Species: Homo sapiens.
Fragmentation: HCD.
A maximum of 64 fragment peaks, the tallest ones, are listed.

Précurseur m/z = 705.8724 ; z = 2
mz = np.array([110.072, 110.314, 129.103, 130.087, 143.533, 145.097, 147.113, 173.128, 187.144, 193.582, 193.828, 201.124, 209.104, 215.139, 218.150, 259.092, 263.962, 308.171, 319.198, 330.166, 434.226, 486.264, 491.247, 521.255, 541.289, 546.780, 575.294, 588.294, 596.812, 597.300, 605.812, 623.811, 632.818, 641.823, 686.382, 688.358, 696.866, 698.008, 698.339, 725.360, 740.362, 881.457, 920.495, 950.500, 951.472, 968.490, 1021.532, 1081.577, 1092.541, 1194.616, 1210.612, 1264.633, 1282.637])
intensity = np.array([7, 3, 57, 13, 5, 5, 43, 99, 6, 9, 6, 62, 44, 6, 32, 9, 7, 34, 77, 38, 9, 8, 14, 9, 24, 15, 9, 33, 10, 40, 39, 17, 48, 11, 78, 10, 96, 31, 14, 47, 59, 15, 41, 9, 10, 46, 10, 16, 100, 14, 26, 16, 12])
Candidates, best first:
* SLELSRPHGDTAK [very strong, 99%]
Molecular formula: C59H99N19O21
Calculated mass: 1409.7263 Da
Mass error: +2.8 ppm
Source protein: Gamma-glutamyl hydrolase (GGH, Q92820)
Precursor neutral mass: 1409.730 Da
Order not fixed by the main ion series: S1-L2, P7-H8
Peak annotations: {"147.113": "y1", "218.150": "y2", "319.198": "y3", "434.226": "y4", "491.247": "y5", "725.360": "y7", "881.457": "y8", "968.490": "y9", "1081.577": "y10", "541.289": "y10^2", "1210.612": "y11", "605.812": "y11^2", "201.124": "b2", "330.166": "b3", "686.382": "b6", "920.495": "b8", "1092.541": "b10", "546.780": "b10^2", "597.300": "b11^2", "1264.633": "b12", "632.818": "b12^2", "129.103": "y1-H2O", "130.087": "y1-NH3", "951.472": "y9-NH3", "596.812": "y11-H2O^2", "588.294": "b11-H2O^2", "623.811": "b12-H2O^2", "173.128": "a2", "696.866": "prec-H2O^2", "486.264": "ELSR internal", "110.072": "imm H"}